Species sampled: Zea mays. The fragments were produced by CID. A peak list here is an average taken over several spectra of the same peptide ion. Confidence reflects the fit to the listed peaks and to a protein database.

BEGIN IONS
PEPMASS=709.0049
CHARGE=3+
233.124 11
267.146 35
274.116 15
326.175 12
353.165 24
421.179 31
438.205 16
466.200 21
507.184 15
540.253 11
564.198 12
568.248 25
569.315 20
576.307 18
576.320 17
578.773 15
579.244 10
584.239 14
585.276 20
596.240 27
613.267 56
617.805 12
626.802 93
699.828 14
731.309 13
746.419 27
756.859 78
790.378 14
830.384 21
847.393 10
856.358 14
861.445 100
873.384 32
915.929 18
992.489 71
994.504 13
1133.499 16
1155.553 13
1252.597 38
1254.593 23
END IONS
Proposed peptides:
#1 FFGNFPYPYMN[+0.9840]GLLHLGH [0.99]
PTMs: deamidation on N11; Chemical formula: C104H137N23O24S; Theoretical neutral mass: 2123.9928 Da; Matched intensity: 73%; Backbone bonds with an ion: 10 of 17; Stretches of unproven order: G3-N4, P6-Y7, G12-L13, L14-H15, L16-H18
Matched peaks:
267.146	a2
326.175	y3
438.205	a4
466.200	b4
507.184	internal-PYMN[+0.9840]
564.198	internal-PYMN[+0.9840]G
576.320	y5
585.276	a5
596.240	b5-NH3
613.267	b5
626.802	y11++
699.828	y12-NH3++
746.419	y7
756.859	y13++
830.384	y14++
856.358	b7-NH3
861.445	y8
873.384	b7
915.929	y16++
992.489	y9
1133.499	b9
1155.553	y10
1252.597	y11